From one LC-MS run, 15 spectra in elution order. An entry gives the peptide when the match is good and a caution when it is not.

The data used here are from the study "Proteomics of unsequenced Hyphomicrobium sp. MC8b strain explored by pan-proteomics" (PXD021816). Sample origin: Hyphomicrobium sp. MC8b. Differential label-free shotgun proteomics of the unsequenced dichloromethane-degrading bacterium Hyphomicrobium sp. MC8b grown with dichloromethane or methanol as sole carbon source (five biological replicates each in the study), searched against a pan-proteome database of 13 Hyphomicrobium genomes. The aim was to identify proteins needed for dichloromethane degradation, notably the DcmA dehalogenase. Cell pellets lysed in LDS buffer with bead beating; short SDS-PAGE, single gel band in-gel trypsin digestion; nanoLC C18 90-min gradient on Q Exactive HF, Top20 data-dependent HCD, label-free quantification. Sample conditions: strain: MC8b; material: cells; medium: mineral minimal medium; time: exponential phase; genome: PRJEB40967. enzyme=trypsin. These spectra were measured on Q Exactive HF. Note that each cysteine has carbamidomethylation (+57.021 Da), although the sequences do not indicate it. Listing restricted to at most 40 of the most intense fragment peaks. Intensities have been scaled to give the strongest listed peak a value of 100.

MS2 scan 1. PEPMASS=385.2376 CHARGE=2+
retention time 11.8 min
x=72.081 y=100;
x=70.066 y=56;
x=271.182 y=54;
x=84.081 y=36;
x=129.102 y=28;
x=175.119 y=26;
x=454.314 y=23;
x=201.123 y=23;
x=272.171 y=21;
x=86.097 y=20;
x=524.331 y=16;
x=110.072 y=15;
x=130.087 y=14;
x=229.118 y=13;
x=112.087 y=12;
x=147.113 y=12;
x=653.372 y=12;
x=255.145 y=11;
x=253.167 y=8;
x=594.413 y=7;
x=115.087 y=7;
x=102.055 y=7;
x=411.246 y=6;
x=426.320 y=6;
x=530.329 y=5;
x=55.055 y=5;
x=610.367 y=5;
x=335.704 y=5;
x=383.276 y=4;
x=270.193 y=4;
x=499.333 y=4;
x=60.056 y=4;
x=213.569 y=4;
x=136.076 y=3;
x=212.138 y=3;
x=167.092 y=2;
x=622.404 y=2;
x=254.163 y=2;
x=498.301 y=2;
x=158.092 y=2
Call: unassigned
Precursor neutral mass: 768.461 Da

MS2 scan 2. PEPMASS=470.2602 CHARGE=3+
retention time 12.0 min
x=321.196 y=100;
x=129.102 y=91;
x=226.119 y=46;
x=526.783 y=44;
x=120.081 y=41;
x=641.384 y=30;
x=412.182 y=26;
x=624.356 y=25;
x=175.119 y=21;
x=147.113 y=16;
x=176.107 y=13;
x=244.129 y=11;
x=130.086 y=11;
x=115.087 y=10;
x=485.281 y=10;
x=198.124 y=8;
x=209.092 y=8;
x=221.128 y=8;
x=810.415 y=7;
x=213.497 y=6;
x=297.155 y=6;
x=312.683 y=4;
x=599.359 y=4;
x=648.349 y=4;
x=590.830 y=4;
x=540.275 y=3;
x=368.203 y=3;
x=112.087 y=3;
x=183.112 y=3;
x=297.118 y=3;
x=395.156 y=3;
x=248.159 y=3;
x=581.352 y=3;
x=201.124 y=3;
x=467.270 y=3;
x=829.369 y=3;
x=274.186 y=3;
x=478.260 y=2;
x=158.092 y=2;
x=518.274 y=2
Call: IDKPQADPNRVR, 99%
Backbone bonds with an ion: 7 of 11; Precursor neutral mass: 1407.759 Da; Residues whose order the peaks leave open: Q5-D7, P8-R10
Identified fragments:
- 321.196: y5++
- 226.119: internal PQ
- 526.783: y9++
- 641.384: y5
- 412.182: internal PQAD
- 624.356: y5-NH3
- 175.119: y1
- 244.129: internal DK
- 198.124: internal PQ-CO
- 810.415: y7-NH3
- 297.155: internal PQA
- 312.683: y5-NH3++
- 648.349: y11++
- 590.830: y10++
- 368.203: internal PNR
- 112.087: imm R-NH3
- 201.124: a2
- 467.270: internal PNRV
- 274.186: y2
- 478.260: y8++
- 158.092: y1-NH3
- 518.274: y9-NH3++

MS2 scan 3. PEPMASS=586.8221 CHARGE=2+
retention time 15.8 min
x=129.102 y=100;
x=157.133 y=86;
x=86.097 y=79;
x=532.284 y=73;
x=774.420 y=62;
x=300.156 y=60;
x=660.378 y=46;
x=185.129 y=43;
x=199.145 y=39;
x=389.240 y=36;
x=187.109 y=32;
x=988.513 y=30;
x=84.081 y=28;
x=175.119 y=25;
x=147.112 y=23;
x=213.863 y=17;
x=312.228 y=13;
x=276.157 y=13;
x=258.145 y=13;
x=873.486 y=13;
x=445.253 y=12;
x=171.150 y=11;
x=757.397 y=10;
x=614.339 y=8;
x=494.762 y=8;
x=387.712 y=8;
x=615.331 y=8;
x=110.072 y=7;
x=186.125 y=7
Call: unassigned
Precursor neutral mass: 1171.630 Da

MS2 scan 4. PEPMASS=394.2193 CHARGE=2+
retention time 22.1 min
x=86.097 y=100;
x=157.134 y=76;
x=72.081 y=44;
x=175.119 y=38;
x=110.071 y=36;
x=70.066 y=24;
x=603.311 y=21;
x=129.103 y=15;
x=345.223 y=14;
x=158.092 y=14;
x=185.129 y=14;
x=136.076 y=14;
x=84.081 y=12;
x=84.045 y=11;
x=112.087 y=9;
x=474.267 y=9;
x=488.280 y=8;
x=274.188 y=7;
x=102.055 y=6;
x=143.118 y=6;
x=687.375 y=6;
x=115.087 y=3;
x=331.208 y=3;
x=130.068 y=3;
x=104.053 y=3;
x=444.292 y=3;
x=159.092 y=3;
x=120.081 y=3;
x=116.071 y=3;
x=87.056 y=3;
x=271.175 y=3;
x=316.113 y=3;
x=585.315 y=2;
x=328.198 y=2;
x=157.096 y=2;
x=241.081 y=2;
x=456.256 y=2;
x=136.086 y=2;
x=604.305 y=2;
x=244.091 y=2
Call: no peptide assigned
Precursor neutral mass: 786.424 Da

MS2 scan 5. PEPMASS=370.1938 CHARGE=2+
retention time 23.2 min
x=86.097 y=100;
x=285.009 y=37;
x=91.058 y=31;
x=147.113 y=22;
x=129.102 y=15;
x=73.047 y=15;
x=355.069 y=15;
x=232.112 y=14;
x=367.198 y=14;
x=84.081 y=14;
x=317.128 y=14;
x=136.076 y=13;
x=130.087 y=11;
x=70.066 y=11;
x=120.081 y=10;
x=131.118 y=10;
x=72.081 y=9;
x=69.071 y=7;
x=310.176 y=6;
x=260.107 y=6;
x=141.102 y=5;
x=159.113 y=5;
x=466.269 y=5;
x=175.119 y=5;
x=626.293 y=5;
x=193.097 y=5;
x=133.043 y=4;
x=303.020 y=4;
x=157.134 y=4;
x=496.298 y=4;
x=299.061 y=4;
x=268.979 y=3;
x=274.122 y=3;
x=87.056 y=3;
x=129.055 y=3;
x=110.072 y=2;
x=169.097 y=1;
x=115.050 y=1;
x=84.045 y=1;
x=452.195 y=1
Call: AMGGIYK, 55% / another sequence or form, 45%
Precursor neutral mass: 738.373 Da
Identified fragments:
- 86.097: imm L/I
- 147.113: y1
- 129.102: y1-H2O
- 232.112: a3
- 84.081: imm K-NH3
- 317.128: b4
- 136.076: imm Y
- 130.087: y1-NH3
- 310.176: y2
- 260.107: b3
- 87.056: internal GG-CO
- 115.050: internal GG

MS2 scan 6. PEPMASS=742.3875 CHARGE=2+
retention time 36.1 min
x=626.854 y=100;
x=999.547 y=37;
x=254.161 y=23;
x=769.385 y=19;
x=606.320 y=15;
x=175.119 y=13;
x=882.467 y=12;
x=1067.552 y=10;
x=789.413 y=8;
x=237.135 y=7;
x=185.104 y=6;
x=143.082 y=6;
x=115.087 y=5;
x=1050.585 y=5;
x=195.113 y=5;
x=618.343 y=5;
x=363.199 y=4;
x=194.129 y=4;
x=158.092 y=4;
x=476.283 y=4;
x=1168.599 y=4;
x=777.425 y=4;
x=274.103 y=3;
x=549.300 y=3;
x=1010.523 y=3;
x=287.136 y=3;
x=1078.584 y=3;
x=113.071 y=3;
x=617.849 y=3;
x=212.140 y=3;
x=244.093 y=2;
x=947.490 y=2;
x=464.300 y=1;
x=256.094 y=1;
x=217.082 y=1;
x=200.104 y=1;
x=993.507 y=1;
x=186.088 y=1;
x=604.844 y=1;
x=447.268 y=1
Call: no peptide assigned
Precursor neutral mass: 1482.760 Da
Seems to contain ions of: AAGDTGQLYGSVSTR (2+), giving b2 143.082, y1 175.119, b3 200.104, y3 363.199, y5 549.300, y6 606.320, y7 769.385, y8 882.467, y9 1010.523, y10 1067.552, y11 1168.599

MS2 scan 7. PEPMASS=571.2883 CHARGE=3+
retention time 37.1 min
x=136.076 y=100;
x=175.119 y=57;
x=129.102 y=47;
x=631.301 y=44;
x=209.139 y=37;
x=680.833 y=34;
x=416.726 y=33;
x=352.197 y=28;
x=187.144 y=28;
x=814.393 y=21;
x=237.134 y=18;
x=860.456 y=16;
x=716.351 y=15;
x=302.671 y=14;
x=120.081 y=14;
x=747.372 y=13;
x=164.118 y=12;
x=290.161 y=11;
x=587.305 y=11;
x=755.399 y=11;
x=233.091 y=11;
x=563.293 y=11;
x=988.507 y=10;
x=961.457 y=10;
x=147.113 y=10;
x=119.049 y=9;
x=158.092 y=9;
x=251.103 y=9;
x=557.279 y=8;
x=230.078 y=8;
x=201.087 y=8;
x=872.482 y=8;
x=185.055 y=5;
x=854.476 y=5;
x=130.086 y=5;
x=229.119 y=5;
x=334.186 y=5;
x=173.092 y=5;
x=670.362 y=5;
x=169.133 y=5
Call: TLHVAENDVEAAMRR, 90%
Backbone bonds with an ion: 5 of 14; Source protein: Transcriptional regulator, ArsR family (SAMN04488557_4058, A0A1I7NWI7); Precursor neutral mass: 1710.843 Da; Residues whose order the peaks leave open: T1-H3, A5-D8, V9-E10, A11-R14
Identified fragments:
- 175.119: y1
- 631.301: y11++
- 209.139: internal HV-CO
- 680.833: y12++
- 416.726: y7++
- 352.197: b3
- 187.144: a2
- 237.134: internal HV
- 716.351: y6-NH3
- 302.671: y5++
- 747.372: b7-H2O
- 587.305: y5-NH3
- 158.092: y1-NH3
- 230.078: internal ND
- 201.087: internal AE
- 229.119: internal VE
- 334.186: b3-H2O
- 173.092: internal AE-CO

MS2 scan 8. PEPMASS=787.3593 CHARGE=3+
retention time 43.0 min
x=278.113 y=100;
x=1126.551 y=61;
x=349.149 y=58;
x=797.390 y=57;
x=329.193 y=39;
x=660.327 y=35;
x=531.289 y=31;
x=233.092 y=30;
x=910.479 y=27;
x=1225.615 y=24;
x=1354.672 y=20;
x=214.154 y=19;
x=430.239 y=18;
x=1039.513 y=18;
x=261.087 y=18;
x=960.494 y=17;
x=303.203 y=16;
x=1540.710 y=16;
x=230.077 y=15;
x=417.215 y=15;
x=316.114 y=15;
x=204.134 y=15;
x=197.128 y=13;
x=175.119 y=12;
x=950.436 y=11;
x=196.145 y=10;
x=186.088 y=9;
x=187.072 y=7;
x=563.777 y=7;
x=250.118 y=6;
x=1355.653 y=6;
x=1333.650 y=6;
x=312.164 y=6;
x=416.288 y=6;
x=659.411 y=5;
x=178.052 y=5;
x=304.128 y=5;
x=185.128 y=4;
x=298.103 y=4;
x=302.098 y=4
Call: no confident match
Precursor neutral mass: 2359.056 Da

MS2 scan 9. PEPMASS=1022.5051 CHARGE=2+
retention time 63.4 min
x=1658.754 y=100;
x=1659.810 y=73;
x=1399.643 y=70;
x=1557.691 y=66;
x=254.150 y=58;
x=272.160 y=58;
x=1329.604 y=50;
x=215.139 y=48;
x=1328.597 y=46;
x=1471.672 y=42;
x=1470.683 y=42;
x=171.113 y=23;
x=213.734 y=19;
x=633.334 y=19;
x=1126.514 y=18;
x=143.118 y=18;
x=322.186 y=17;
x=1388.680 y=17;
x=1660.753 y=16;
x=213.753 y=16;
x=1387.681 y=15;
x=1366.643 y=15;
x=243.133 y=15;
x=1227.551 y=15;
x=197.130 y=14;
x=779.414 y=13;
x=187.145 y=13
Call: unidentified
Precursor neutral mass: 2042.996 Da

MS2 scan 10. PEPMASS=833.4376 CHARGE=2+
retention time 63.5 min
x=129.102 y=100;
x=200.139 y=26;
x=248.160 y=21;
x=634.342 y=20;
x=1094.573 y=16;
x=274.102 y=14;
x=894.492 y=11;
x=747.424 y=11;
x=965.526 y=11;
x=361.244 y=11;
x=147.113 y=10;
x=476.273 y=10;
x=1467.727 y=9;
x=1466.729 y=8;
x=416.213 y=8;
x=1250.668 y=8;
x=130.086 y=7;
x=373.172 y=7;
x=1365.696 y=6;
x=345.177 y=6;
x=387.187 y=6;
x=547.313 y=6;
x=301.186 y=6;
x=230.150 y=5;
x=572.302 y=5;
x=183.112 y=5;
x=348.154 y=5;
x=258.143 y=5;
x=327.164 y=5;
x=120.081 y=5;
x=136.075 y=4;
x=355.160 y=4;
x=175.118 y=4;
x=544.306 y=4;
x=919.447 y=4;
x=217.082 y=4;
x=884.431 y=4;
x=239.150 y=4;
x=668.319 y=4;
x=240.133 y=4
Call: none found
Precursor neutral mass: 1664.861 Da

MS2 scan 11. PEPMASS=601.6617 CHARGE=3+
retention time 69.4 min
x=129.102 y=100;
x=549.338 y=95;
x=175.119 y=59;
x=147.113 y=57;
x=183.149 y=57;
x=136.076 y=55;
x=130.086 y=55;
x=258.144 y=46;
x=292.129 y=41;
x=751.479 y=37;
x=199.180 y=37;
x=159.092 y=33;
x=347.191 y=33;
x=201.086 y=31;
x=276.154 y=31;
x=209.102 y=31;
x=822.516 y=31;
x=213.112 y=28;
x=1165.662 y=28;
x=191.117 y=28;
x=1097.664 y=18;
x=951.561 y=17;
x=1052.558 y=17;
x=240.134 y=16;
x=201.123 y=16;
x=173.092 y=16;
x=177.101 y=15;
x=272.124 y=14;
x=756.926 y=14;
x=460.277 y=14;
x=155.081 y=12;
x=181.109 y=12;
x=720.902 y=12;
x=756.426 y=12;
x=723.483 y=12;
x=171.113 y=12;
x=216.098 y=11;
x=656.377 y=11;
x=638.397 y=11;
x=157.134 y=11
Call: not identified
Precursor neutral mass: 1801.963 Da

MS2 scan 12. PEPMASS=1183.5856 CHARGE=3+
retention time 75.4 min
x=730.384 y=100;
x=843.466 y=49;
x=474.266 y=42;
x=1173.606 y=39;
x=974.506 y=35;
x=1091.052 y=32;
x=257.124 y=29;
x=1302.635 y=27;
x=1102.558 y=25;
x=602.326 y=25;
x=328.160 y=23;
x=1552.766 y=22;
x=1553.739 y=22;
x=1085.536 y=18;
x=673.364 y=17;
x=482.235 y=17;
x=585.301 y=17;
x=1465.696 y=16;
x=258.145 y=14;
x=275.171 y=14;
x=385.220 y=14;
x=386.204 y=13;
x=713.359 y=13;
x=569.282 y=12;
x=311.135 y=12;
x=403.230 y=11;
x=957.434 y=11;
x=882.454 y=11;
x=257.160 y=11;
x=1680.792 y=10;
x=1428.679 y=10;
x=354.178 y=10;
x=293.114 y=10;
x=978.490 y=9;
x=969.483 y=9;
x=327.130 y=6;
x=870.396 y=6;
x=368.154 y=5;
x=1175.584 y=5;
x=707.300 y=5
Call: not identified
Precursor neutral mass: 3547.735 Da

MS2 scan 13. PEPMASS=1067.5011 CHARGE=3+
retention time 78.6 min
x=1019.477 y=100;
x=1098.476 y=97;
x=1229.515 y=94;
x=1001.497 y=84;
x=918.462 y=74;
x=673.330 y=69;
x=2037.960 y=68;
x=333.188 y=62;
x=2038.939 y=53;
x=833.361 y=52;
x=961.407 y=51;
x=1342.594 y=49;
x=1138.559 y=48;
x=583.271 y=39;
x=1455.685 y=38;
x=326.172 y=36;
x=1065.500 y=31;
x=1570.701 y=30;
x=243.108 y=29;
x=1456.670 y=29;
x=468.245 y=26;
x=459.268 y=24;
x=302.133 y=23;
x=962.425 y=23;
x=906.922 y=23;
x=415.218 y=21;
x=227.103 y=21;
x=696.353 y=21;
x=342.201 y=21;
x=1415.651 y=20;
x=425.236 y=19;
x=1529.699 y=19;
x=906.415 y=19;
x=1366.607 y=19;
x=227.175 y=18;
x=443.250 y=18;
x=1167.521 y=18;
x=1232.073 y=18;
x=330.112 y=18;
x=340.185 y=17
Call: LVDTM[+15.9949]VKDGLWDAFNNYHM[+15.9949]GTTAENVAR, 60% / another sequence or form, 40%
Precursor neutral mass: 3199.481 Da
Identified fragments:
- 1001.497: y10-CH4SO
- 918.462: b8
- 1138.559: y11-CH4SO
- 1065.500: y10
- 459.268: y4
- 906.922: y16++ isotope
- 1529.699: y14-CH4SO
- 906.415: y16++

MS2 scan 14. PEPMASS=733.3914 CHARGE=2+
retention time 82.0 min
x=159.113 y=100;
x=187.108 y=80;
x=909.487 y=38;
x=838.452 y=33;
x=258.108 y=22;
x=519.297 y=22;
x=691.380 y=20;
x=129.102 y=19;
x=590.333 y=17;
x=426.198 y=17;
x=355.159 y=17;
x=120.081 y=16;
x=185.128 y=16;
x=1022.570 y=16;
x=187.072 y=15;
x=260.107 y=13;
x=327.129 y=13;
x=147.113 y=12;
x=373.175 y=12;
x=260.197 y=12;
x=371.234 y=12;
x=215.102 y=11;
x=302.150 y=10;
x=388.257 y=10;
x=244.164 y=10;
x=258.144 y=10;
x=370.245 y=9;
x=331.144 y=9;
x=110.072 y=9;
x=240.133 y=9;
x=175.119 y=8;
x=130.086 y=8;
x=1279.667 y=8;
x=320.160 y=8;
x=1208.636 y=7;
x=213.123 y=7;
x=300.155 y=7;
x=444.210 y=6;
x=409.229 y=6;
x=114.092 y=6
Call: no confident match
Precursor neutral mass: 1464.768 Da

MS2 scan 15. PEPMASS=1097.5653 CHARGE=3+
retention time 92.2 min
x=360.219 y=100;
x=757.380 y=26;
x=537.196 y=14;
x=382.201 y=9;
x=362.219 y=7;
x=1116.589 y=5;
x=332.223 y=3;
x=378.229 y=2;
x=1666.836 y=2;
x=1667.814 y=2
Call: no peptide assigned
Precursor neutral mass: 3289.674 Da